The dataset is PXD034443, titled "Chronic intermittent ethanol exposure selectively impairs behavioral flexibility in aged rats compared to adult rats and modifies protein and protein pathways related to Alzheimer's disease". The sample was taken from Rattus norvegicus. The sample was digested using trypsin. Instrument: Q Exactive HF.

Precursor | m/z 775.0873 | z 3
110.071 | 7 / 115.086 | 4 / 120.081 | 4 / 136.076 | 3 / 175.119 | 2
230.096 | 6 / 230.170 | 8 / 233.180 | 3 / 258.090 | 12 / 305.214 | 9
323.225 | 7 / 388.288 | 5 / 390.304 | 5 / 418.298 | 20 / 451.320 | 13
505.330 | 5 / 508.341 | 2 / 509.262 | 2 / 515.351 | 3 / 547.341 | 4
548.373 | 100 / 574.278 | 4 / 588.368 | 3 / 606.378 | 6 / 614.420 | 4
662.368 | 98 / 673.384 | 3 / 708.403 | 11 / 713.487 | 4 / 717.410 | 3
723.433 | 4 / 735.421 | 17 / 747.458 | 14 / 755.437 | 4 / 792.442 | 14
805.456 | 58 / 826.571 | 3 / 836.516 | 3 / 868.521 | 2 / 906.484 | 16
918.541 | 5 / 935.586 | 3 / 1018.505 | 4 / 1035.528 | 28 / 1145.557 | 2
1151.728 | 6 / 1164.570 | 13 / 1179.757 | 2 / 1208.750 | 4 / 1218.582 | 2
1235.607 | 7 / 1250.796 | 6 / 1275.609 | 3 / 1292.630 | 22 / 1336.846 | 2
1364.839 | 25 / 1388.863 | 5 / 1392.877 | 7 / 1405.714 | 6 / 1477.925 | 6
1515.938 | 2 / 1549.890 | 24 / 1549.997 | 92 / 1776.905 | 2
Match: (tmtpro)-ISTEGNEEAGLLPC(cam)PK(tmtpro) [99%]
Monoisotopic mass: 2322.2386 Da
Explained intensity: 50%
Bond coverage: 15 of 15
Protein: Centrosomal protein of 97 kDa (Cep97, D4AC95)
Protein's organism: Rattus norvegicus
Residues the ladder does not order: none
Identified fragments: 230.096 int. PC(cam)-CO; 258.090 int. PC(cam); 305.214 tag ion; 390.304 a1; 418.298 b1; 451.320 y1; 505.330 b2; 548.373 y2; 588.368 b3-H2O; 606.378 b3; 708.403 y3; 717.410 b4-H2O; 735.421 b4; 792.442 b5; 805.456 y4; 906.484 b6; 918.541 y5; 1018.505 b7-NH3; 1035.528 b7; 1164.570 b8; 1218.582 b9-NH3; 1235.607 b9; 1275.609 b10-NH3; 1292.630 b10; 1405.714 b11